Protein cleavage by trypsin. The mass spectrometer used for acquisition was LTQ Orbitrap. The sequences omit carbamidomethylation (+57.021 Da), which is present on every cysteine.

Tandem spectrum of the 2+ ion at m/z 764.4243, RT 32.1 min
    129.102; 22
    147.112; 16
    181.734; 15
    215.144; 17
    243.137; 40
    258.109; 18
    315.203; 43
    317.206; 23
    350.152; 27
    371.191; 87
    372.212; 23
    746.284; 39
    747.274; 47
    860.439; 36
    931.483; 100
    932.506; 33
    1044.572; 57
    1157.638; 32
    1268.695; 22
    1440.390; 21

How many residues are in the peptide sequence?
It contains 13 residues.

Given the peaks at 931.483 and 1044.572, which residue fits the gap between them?
The gap amounts to 113.089; the matching residue is leucine or isoleucine (L/I) at residue mass 113.084.

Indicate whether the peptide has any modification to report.
No, nothing to report.

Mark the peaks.
147.112 -> y1, 860.439 -> y7, 931.483 -> y8, 1044.572 -> y9, 1157.638 -> y10, 243.137 -> b2, 371.191 -> b3, 129.102 -> y1-H2O, 1268.695 -> y11-NH3, 258.109 -> EQ internal

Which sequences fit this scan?
IEQLLAENDKLNK (very strong, 99%)

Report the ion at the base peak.
For m/z 931.483, the assignment is y8: the last 8 residues (AENDKLNK), charge 1+.

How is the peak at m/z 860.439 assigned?
At m/z 860.439: y7, corresponding to the last 7 residues (ENDKLNK), charge 1+.